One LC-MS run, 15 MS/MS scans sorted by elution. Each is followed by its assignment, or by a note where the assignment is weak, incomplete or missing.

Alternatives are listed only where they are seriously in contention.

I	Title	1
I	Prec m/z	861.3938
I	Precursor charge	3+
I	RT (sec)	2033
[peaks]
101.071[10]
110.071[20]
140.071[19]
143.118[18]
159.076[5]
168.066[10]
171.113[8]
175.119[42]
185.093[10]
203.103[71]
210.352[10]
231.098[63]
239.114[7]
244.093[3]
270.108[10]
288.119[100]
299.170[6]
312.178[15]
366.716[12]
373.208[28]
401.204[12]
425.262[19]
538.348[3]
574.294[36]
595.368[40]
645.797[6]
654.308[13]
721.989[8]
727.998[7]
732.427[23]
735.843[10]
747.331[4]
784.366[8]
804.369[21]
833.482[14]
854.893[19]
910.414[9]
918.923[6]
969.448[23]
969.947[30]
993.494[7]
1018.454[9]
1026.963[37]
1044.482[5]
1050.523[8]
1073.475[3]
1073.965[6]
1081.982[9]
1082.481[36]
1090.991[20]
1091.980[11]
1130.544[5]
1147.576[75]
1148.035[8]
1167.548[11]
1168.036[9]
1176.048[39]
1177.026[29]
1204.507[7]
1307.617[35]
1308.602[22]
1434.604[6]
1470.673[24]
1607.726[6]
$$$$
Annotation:
101.071  immonium Q
110.071  immonium H
143.118  int. GL-28
171.113  int. GL
175.119  y1
203.103  a2
231.098  b2
239.114  int. TH
244.093  int. QD
270.108  b3-18
288.119  b3
299.170  int. GLQ
312.178  y2
366.716  y6^2+
373.208  a4
401.204  b4
425.262  y3
538.348  y4
574.294  y10^2+
595.368  y5
645.797  y11-17^2+
654.308  y11^2+
732.427  y6
735.843  y12^2+
784.366  y20^3+
804.369  y13^2+
833.482  y7
854.893  y14^2+
910.414  y15-17^2+
918.923  y15^2+
969.448  y16^2+
969.947  y16^2+ isotope
1018.454  y17-17^2+
1026.963  y17^2+
1050.523  y9
1081.982  y18-18^2+
1082.481  y18-17^2+
1090.991  y18^2+
1130.544  y10-17
1147.576  y10
1176.048  y20^2+
1307.617  y11
1434.604  b12
1470.673  y12
1607.726  y13
Ranking:
1) TEGLQDTQTHYC[Carbamidomethyl]PGC[Carbamidomethyl]THGIIHR via the M+1 peak, very strong
Molecular formula: C107H165N35O36S2 | Measured neutral mass: 2581.160 Da (M+1 peak) | Order not shown by the fragments: T1-E2, G14-C15

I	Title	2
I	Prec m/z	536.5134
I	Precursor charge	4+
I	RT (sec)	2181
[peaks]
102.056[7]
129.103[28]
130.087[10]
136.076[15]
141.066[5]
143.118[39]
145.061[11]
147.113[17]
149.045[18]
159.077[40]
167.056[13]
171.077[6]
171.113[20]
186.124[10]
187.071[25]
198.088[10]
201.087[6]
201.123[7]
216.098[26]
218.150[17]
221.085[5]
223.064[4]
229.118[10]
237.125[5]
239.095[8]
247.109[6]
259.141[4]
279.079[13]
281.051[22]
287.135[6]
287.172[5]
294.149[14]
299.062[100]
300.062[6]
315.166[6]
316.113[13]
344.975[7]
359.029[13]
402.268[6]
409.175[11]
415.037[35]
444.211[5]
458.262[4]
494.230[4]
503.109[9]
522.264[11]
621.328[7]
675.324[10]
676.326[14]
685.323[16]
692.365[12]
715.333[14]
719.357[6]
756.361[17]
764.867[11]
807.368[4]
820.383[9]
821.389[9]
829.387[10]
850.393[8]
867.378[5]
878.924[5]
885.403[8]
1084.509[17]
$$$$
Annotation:
102.056  immonium E
129.103  y1-18
130.087  y1-17
143.118  a2
147.113  y1
171.113  b2
198.088  int. ASG-18
201.123  y2-17
216.098  int. ASG
218.150  y2
287.135  int. ASGA
287.172  a4
315.166  b4
402.268  y4
494.230  y9^2+
715.333  y13^2+
719.357  y7
764.867  y14^2+
820.383  y15-18^2+
829.387  y15^2+
850.393  y8
878.924  y16^2+
1084.509  y10
Ranking:
1) VASGAVEVGKC[Carbamidomethyl]PHMSDDAIAK via the M+1 peak, very strong
Molecular formula: C89H148N26O31S2 | Measured neutral mass: 2142.024 Da (M+1 peak) | Order not shown by the fragments: V1-A2, S3-G4, G9-C11, S15-D17, A18-I19

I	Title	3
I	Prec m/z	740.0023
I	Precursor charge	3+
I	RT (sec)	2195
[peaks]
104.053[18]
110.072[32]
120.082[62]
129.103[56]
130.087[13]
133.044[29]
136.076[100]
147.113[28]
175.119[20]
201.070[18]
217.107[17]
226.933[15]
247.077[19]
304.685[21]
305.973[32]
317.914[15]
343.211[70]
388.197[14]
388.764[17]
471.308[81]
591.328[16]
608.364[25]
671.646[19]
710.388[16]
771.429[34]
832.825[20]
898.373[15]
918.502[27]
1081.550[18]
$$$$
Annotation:
104.053  immonium M
110.072  immonium H
120.082  immonium F
133.044  immonium C(cam)
136.076  immonium Y
175.119  y1
247.077  b2
304.685  y5^2+
343.211  y3
471.308  y4
591.328  y5-17
608.364  y5
771.429  y6
918.502  y7
1081.550  y8
Ranking:
1) MDC[Carbamidomethyl]NDEKELYFYHKPAR via the M+2 peak, very strong
Molecular formula: C97H142N26O30S2 | Measured neutral mass: 2216.985 Da (M+2 peak) | Order not shown by the fragments: M1-D2, C3-L9, P15-A16

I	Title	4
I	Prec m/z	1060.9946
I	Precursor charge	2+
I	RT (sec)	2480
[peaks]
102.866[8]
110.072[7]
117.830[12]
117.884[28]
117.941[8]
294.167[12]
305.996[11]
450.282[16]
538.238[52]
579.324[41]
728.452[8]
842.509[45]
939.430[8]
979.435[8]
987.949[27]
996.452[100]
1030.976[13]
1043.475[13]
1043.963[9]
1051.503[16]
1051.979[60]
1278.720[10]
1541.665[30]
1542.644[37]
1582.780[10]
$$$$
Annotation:
110.072  immonium H
294.167  b2
450.282  y3
538.238  b4
579.324  y4
939.430  y7
1051.503  precursor-18^2+
1051.979  precursor-17^2+
1541.665  b13
Ranking:
1) HREDNTSIVENMDEFRK via the M+1 peak, strong
Molecular formula: C87H138N28O32S | Measured neutral mass: 2119.975 Da (M+1 peak) | Order not shown by the fragments: H1-R2, E3-D4, N5-E10, N11-D13, F15-K17

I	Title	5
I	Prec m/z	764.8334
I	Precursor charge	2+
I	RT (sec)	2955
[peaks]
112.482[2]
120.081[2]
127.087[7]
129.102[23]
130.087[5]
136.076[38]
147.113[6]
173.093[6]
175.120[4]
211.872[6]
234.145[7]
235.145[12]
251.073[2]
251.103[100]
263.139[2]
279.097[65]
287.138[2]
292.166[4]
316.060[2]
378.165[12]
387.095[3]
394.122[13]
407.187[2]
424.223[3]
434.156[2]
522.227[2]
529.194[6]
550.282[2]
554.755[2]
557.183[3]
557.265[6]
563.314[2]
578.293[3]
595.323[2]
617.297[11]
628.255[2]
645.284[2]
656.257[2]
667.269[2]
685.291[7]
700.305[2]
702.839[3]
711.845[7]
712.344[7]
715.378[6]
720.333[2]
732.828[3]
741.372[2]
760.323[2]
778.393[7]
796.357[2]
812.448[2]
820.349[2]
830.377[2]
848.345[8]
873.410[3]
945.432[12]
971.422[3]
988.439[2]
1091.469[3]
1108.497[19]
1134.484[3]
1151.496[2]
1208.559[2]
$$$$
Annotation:
129.102  y1-18
130.087  y1-17
136.076  immonium Y
147.113  y1
235.145  int. YV-28
251.103  a2
263.139  int. YV
279.097  b2
378.165  b3
394.122  int. YDD
407.187  y3-17
424.223  y3
578.293  y4-17
595.323  y4
656.257  b5
873.410  y6
971.422  y7-17
988.439  y7
1134.484  y8-17
1151.496  y8
Ranking:
1) DYVYDDYK[Carbamyl]YNK, strong
Molecular formula: C70H93N15O24 | Measured neutral mass: 1527.652 Da | Order not shown by the fragments: D1-Y2, D6-Y7, Y9-N10

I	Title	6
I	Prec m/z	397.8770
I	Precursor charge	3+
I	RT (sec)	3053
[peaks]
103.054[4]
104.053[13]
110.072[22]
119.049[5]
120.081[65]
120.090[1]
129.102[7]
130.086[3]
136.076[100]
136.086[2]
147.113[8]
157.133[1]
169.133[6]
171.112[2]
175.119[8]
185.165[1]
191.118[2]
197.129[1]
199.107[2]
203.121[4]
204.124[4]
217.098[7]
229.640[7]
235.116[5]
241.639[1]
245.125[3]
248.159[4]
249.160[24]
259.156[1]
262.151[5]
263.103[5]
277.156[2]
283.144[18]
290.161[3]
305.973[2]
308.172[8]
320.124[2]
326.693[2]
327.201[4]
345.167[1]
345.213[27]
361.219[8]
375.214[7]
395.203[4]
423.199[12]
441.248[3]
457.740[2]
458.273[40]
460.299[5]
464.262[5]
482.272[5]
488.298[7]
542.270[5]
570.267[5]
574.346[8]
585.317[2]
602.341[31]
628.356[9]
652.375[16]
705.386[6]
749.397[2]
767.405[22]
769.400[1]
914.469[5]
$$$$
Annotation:
110.072  immonium H
120.081  immonium F
129.102  y1-18
130.086  y1-17
136.076  immonium Y
147.113  y1
171.112  int. GL
199.107  int. PT
241.639  y4^2+
248.159  y2
249.160  a2
263.103  int. FD
277.156  b2
308.172  int. GLH
320.124  int. FDG
326.693  y6^2+
327.201  y3-18
345.213  y3
423.199  int. DGLH
457.740  y8^2+
464.262  y4-18
482.272  y4
652.375  y6
749.397  y7-18
767.405  y7
914.469  y8
Ranking:
1) LYFDGLHPTK via the M+1 peak, very strong
Molecular formula: C57H83N13O15 | Measured neutral mass: 1190.609 Da (M+1 peak) | Order not shown by the fragments: L1-Y2, G5-L6

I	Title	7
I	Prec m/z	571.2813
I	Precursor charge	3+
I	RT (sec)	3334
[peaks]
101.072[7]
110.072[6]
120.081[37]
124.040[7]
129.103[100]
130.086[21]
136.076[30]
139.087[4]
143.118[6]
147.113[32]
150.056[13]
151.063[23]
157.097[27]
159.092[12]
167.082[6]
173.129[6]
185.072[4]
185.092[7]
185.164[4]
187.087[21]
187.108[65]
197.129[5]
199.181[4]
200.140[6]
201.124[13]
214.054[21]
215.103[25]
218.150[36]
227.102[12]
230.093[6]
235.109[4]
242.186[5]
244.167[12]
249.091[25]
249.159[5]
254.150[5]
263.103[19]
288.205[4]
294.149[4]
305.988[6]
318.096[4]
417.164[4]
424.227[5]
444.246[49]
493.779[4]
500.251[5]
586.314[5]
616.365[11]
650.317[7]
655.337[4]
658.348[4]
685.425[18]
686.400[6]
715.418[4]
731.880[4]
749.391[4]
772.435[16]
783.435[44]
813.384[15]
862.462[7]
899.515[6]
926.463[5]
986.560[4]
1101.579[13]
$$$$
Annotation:
120.081  immonium F
129.103  y1-18
130.086  y1-17
147.113  y1
185.092  b2-64
200.140  y2-18
201.124  y2-17
218.150  y2
249.091  b2
318.096  int. DSD
417.164  int. DVDS
444.246  y4
493.779  y9^2+
658.348  y12^2+
685.425  y6
731.880  y13^2+
899.515  y8
986.560  y9
1101.579  y10
Ranking:
1) TM[Oxidation]FDVDSDVLKPEAK via the M+1 peak, very strong
Molecular formula: C74H119N17O27S | Measured neutral mass: 1710.822 Da (M+1 peak) | Order not shown by the fragments: T1-M2, D4-V5, D8-V9, L10-K11, P12-E13

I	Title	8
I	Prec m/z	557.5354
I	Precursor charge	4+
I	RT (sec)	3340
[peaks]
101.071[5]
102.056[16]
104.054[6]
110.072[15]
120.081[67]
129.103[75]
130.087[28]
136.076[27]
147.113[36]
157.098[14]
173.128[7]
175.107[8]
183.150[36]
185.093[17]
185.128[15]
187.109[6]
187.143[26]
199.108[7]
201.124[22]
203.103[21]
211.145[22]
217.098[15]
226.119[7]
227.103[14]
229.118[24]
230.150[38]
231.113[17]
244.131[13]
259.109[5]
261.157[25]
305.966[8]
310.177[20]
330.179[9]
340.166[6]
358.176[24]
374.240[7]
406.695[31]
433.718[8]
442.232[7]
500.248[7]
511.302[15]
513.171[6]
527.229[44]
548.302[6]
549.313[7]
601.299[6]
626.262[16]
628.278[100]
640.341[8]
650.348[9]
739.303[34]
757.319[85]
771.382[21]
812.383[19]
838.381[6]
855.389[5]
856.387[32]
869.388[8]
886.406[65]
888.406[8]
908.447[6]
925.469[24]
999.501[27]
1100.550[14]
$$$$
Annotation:
102.056  immonium E
104.054  immonium M
110.072  immonium H
129.103  y1-18
130.087  y1-17
147.113  y1
183.150  a2
211.145  b2
244.131  y2-17
261.157  y2
374.240  y3
500.248  y8^2+
511.302  y4
601.299  y10^2+
640.341  y5
771.382  y6
869.388  y7-17
886.406  y7
908.447  b8-17
925.469  b8
999.501  y8
1100.550  y9
Ranking:
1) LPIKDENDVTTIDMEHLNK via the M+2 peak, very strong
Molecular formula: C95H157N25O34S | Measured neutral mass: 2226.112 Da (M+2 peak) | Order not shown by the fragments: L1-P2, I3-D8

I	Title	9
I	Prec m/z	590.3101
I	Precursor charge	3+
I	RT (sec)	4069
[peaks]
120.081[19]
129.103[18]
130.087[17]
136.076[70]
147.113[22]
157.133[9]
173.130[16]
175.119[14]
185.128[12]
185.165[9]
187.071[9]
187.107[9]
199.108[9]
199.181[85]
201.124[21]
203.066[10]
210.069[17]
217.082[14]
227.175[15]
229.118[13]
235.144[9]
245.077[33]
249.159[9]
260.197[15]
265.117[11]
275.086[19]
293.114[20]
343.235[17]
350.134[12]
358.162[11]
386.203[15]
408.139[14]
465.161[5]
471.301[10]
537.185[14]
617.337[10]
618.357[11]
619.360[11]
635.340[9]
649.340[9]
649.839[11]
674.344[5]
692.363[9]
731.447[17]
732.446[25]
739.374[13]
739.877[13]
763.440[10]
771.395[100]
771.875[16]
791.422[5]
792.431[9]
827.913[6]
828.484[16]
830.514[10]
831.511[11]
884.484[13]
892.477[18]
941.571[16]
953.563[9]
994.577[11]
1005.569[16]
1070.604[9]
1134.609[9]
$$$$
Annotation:
129.103  y1-18
130.087  y1-17
136.076  immonium Y
147.113  y1
199.181  a2
227.175  b2
260.197  y2
358.162  int. LDE
408.139  int. DEY
537.185  int. DEYE
617.337  y5-18
635.340  y5
649.340  y10^2+
649.839  y10^2+ isotope
763.440  y6
827.913  y13^2+
828.484  y7-64
892.477  y7
941.571  y8-64
1005.569  y8
1070.604  y9-64
1134.609  y9
Ranking:
1) LLDEYEIEKDM[Oxidation]LLK via the M+1 peak, very strong
Molecular formula: C79H130N16O27S | Measured neutral mass: 1767.908 Da (M+1 peak) | Order not shown by the fragments: D3-E4, D10-L12

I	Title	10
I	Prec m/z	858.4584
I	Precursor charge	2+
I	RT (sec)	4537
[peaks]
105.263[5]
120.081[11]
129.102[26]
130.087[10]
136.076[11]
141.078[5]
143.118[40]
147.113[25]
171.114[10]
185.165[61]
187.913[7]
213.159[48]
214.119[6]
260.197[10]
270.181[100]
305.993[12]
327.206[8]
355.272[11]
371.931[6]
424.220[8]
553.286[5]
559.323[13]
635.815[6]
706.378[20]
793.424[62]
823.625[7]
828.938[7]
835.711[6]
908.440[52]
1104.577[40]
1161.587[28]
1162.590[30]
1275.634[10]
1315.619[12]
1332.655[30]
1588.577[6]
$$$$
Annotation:
120.081  immonium F
129.102  y1-18
130.087  y1-17
143.118  int. GI-28
147.113  y1
171.114  int. GI
185.165  a2
213.159  b2
260.197  y2
270.181  b3
559.323  y5
706.378  y6
793.424  y7
908.440  y8
1104.577  y10
1161.587  y11
1162.590  y11 isotope
1275.634  y12
1315.619  y13-17
1332.655  y13
Ranking:
1) IVGIGNGPVDSFNNALK via the M+1 peak, very strong
Molecular formula: C76H123N21O24 | Measured neutral mass: 1714.902 Da (M+1 peak) | Order not shown by the fragments: I1-V2, P8-V9, N13-A15

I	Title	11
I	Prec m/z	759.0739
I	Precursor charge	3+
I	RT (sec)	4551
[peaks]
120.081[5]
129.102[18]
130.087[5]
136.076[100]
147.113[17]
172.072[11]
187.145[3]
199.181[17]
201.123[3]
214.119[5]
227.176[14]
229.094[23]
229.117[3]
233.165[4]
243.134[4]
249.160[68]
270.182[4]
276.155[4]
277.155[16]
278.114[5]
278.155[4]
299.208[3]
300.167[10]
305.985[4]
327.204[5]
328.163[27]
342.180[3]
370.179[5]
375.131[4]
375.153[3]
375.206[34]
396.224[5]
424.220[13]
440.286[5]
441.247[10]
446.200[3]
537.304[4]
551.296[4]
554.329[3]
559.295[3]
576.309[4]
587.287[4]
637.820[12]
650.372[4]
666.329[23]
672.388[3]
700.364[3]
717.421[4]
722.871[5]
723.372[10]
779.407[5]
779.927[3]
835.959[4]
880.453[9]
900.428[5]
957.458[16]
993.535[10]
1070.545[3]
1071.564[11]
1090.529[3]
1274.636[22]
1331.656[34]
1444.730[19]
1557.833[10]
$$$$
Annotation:
129.102  y1-18
130.087  y1-17
136.076  immonium Y
147.113  y1
172.072  int. NG
199.181  int. II-28
214.119  int. GGV
227.176  int. II
229.094  int. NGG
249.160  a2
270.182  int. GVI
277.155  b2
278.114  int. YN
278.155  y2
327.204  int. GGVI
328.163  int. NGGV
375.206  y3
440.286  int. KTLP
587.287  b6-17
637.820  y11^2+
666.329  y12^2+
700.364  b7-17
717.421  y6
722.871  y13^2+
723.372  y13^2+ isotope
779.407  y14^2+
835.959  y15^2+
1090.529  y9
1274.636  y11
1331.656  y12
1444.730  y13
1557.833  y14
Ranking:
1) LYNGGVIILGPSEEDKTLPMK via the M+1 peak, strong
2) LYN[Deamidated]GGVIILGPSEEDKTLPMK, very weak
The 1 Da shift has two readings: isotope or deamidation.
Molecular formula: C102H168N24O32S | Measured neutral mass: 2274.200 Da (M+1 peak) | Order not shown by the fragments: L1-Y2, N3-V6, P11-S12, E13-D15, K16-L18

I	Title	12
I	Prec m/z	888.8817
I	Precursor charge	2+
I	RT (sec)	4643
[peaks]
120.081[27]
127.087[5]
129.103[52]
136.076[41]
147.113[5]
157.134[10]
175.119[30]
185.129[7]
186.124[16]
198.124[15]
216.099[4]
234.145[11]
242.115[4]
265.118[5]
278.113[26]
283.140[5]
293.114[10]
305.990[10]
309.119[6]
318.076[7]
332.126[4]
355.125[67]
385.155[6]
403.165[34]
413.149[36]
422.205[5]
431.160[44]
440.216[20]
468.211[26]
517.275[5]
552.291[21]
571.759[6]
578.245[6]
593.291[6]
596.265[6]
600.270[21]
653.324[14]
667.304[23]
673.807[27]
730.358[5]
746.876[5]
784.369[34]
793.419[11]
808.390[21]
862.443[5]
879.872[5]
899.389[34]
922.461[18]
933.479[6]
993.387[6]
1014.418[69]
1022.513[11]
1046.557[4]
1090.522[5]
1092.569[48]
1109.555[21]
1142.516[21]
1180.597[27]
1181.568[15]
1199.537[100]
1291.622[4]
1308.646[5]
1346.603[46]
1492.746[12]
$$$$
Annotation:
120.081  immonium F
175.119  y1
186.124  int. GK
318.076  b3
403.165  a4
413.149  b4-18
431.160  b4
571.759  y9^2+
600.270  y10^2+
653.324  y5
673.807  y11^2+
730.358  y12^2+
784.369  y6
879.872  precursor-18^2+
899.389  y7
993.387  b9
1014.418  y8
1142.516  y9
1199.537  y10
1346.603  y11
Ranking:
1) C[Pyro-carbamidomethyl]SSLFGKDDMTTFER, moderate
Measured neutral mass: 1775.749 Da

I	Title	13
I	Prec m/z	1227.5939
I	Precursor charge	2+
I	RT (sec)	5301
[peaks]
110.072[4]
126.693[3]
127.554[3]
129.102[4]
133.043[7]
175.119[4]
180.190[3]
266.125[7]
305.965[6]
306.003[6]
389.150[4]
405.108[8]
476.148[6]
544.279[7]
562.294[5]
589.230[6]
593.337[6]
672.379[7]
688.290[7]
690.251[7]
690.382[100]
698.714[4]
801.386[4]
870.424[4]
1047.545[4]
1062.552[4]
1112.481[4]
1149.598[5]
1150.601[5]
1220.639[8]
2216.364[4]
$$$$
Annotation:
129.102  y1-18
133.043  immonium C(cam)
389.150  int. LC[Carbamidomethyl]D
405.108  int. C[Carbamidomethyl]DE
476.148  int. C[Carbamidomethyl]DEA
544.279  int. PPSYV
593.337  y5
672.379  y6-18
690.382  y6
801.386  b7
1062.552  y9
1149.598  y10
1150.601  y10 isotope
1220.639  y11
Ranking:
1) ILC[Carbamidomethyl]DEAVDMSVASVC[Carbamidomethyl]IPPSYVK via the M+1 peak, strong
Molecular formula: C106H173N25O35S3 | Measured neutral mass: 2453.173 Da (M+1 peak) | Order not shown by the fragments: I1-V7, D8-V11, V14-I16, P18-K22

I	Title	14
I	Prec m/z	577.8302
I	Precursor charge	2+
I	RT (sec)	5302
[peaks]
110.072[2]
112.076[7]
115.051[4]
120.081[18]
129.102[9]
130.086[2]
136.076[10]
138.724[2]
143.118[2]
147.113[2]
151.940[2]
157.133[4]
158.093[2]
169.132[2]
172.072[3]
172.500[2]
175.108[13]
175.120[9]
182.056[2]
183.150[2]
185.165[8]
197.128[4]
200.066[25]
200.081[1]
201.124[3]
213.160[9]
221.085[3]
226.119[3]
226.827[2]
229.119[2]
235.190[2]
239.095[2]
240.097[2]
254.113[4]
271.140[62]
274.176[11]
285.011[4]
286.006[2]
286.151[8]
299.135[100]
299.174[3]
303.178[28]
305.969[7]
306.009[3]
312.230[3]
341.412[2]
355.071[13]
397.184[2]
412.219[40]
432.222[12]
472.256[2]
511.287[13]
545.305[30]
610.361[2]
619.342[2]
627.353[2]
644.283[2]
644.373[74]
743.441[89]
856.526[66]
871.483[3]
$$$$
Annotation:
158.093  y1-17
172.072  a2
175.120  y1
182.056  b2-18
185.165  int. VL-28
200.066  b2
213.160  int. VL
271.140  a3
286.151  y2-17
299.135  b3
303.178  y2
312.230  int. VLV
412.219  b4
432.222  y3
511.287  b5
545.305  y4
610.361  b6
644.373  y5
743.441  y6
856.526  y7
Ranking:
1) [Formyl]-GNVLVVIEQR, strong
Molecular formula: C50H87N15O16 | Measured neutral mass: 1153.646 Da | Order not shown by the fragments: G1-N2

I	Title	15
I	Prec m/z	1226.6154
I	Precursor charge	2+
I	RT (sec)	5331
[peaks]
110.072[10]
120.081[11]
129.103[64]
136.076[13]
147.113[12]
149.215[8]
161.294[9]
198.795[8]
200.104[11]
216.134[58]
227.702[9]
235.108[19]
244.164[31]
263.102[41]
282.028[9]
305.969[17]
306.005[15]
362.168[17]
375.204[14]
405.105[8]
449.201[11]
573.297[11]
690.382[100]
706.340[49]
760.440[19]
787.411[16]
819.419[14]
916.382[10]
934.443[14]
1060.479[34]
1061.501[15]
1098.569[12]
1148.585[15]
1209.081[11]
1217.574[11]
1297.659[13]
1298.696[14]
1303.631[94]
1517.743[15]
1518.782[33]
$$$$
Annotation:
120.081  immonium F
129.103  y1-18
147.113  y1
216.134  int. SK
235.108  a2
244.164  y2
263.102  b2
362.168  b3
375.204  y3
449.201  b4
706.340  b6
760.440  y7
819.419  b7
934.443  b8
1148.585  b10
1217.574  precursor-17^2+
1303.631  y12
1517.743  y14
Ranking:
1) DFVSKELDTLPAEMDKTGVMPK via the M+1 peak, very strong
Molecular formula: C107H175N25O36S2 | Measured neutral mass: 2451.216 Da (M+1 peak) | Order not shown by the fragments: D1-F2, K5-E6, T9-L10, P11-D15, K16-V19

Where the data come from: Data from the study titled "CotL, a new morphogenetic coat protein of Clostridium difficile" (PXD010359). The origin of the sample is Clostridioides difficile 630. Conditions of this sample: strain: 630; material: spores; extract: total spore proteins, urea 8 M. The digestion used trypsin. Instrument used: Q Exactive HF. Fragmentation used: HCD.